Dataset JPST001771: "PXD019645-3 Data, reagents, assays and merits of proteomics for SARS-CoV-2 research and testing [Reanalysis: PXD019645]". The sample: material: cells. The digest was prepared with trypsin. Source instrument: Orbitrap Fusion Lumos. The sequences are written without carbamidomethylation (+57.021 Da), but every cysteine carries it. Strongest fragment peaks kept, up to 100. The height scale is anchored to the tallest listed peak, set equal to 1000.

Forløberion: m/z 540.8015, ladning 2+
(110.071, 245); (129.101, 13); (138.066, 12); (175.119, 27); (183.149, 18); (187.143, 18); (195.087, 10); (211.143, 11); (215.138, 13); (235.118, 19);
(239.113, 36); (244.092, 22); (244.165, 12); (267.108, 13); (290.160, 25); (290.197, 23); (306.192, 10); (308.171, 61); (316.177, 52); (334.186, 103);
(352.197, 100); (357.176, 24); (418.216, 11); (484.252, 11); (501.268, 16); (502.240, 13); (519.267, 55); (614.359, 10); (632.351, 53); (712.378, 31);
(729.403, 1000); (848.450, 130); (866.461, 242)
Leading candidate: LTHPITGWR, 99%
Precursor mass error: +0.8 ppm
Bonds covered: 6 of 8
Interpreted peaks: y1 (175.119); y3 (418.216); y4 (519.267); y5 (632.351); y6 (729.403); y7 (866.461); b2 (215.138); b3 (352.197); y4-NH3 (502.240); y6-NH3 (712.378); y7-H2O (848.450); b3-H2O (334.186); a2 (187.143); int(PI-CO) (183.149); int(PI) (211.143); int(HP) (235.118); int(TH) (239.113); Imm-H (110.071)